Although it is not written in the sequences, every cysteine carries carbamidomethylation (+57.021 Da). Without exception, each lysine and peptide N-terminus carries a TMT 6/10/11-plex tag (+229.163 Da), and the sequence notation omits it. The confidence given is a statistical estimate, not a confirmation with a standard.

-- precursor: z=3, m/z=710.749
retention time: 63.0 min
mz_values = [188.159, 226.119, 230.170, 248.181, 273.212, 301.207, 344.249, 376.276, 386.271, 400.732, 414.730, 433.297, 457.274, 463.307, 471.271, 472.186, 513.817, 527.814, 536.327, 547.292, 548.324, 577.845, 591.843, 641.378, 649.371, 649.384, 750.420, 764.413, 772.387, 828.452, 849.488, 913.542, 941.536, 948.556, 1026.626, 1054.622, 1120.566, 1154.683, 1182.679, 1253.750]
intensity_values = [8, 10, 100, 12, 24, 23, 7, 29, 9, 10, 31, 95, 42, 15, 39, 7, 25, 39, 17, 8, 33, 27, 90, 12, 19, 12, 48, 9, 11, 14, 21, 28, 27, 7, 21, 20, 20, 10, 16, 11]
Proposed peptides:
* RPNSGSLIQVVTTDGK (0.99)
Mods: only the fixed ones
Theoretical neutral mass: 2129.2210 Da
Matched intensity: 70%
Cleavages seen: 11 of 15
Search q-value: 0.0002
Protein match: Dihydropteridine reductase (Qdpr, Q8BVI4)
Residues: 218-233
Organism: Mus musculus
Precursor neutral mass: 2129.225 Da
Residues the ladder does not order: P2-S6
Marked peaks: 230.170 is cleaved tag, 376.276 is y1, 386.271 is b1, 414.730 is b6++, 433.297 is y2, 471.271 is b7++, 527.814 is b8++, 548.324 is y3, 591.843 is b9++, 641.378 is b10++, 649.371 is y4, 750.420 is y5, 828.452 is b6, 849.488 is y6, 913.542 is a7, 941.536 is b7, 948.556 is y7, 1026.626 is a8, 1054.622 is b8, 1154.683 is a9, 1182.679 is b9
Further peaks fit a co-eluting peptide: APQMDWSK/2 at m/z 710.89, with 463.307 is y2, 649.384 is y3, 764.413 is y4, 772.387 is b5, 1120.566 is y7

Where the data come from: Sample: Mus musculus. Enzyme used for proteolysis: trypsin. Instrument = Q Exactive HF.